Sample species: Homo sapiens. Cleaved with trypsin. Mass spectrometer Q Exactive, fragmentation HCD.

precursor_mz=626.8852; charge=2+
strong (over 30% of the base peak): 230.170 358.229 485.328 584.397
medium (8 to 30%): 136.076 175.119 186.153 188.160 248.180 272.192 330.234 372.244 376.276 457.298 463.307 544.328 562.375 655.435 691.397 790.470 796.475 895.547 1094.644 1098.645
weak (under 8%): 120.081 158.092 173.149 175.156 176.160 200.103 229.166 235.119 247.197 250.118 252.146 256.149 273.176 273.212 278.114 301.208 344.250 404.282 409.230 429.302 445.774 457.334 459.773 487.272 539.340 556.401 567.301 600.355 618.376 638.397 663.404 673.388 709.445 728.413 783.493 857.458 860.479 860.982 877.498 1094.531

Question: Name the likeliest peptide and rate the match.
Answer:
  [+229.1629]-QVSFVSK[+229.1629] | confident

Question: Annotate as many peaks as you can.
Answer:
- imm(F), 120.081
- intact tag, 230.170
- a1, 330.234
- b1, 358.229
- y1, 376.276
- a2, 429.302
- b2, 457.298
- y2, 463.307
- b3, 544.328
- y3, 562.375
- parent-NH3++, 618.376
- a4, 663.404
- b4-H2O, 673.388
- b4, 691.397
- y4, 709.445
- b5, 790.470
- y5, 796.475
- b6-NH3, 860.479
- b6, 877.498
- y6, 895.547

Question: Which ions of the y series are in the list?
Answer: y1, y2, y3, y4, y5 and y6.